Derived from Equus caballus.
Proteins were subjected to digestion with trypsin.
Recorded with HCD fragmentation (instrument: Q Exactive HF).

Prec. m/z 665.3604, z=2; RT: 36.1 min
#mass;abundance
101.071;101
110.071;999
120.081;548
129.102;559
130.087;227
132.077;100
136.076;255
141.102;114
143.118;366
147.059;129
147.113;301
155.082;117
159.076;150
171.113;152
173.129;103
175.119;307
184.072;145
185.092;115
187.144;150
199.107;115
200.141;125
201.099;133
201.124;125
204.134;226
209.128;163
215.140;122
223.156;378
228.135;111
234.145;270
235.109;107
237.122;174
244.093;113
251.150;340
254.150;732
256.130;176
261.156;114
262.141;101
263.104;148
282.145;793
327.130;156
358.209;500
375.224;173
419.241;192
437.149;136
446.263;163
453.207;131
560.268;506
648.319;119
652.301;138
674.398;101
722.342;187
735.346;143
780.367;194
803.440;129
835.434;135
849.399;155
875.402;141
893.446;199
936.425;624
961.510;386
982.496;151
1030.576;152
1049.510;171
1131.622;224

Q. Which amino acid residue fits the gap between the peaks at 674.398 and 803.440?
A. A difference of 129.042 is observed; it matches glutamate (E), residue mass 129.043.

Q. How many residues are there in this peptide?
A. 13 amino acid residues.

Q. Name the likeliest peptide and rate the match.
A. TPGLGTEAAIPFR
Reliability: very strong, 99%

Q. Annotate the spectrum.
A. 120.081: immonium F; 171.113: a2; 175.119: y1; 199.107: b2; 228.135: a3; 256.130: b3; 419.241: y3; 674.398: y6; 803.440: y7; 961.510: y9; 1131.622: y11

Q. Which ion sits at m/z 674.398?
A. You are looking at y6 at m/z 674.398, which corresponds to the last 6 residues (AAIPFR), charge 1+.

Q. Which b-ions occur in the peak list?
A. b2 and b3.